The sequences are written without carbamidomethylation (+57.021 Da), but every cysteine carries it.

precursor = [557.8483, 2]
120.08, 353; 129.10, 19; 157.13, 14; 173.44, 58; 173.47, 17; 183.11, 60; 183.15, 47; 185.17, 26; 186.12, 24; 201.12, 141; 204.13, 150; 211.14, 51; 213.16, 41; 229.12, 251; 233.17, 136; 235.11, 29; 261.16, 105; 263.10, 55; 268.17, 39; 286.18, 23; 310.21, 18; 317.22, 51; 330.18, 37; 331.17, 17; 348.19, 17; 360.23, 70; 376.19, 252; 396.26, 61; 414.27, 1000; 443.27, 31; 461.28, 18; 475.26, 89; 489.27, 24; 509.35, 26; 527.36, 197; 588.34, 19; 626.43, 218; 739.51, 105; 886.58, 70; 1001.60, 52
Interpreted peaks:
* 204.13 = y2 +GK
* 317.22 = y3 +L
* 414.27 = y4 +P
* 527.36 = y5 +I
* 626.43 = y6 +V
* 739.51 = y7 +L
* 886.58 = y8 +F
* 1001.60 = y9 +D
* 229.12 = b2 +ID
* 376.19 = b3 +F
* 489.27 = b4 +L
* 588.34 = b5 +V
* 129.10 = y1-H2O
* 186.12 = y2-H2O
* 396.26 = y4-H2O
* 201.12 = a2
* 348.19 = a3
* 461.28 = a4
* 183.15 = int(IP-CO)
* 185.17 = int(LV-CO)
* 211.14 = int(IP)
* 213.16 = int(LV)
* 233.17 = int(FL-CO)
* 235.11 = int(DF-CO)
* 261.16 = int(FL)
* 263.10 = int(DF)
* 268.17 = int(PLG)
* 310.21 = int(VIP)
* 360.23 = int(FLV)
* 475.26 = int(DFLV)
* 120.08 = imm(F)
Likeliest peptide: IDFLVIPLGK, 99%
Modifications: none
Monoisotopic mass: 1113.6798 Da
Precursor error: +2.0 ppm
Intensity explained: 93%
Cleavages seen: 8 of 9
Species: Fusobacterium nucleatum
Precursor neutral mass: 1113.682 Da
Stretches of unproven order: G9-K10

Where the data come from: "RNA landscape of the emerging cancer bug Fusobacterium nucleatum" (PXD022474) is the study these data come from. Origin (species): Fusobacterium nucleatum subsp. nucleatum ATCC 23726. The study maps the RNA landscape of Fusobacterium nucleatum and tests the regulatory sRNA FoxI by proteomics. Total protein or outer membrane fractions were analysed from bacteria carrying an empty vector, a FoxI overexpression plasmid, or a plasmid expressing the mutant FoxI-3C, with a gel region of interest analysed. Sample conditions: strain: ATCC 23726. For digestion, trypsin was used. Peptides were fragmented with HCD and the spectra were recorded on Orbitrap Fusion.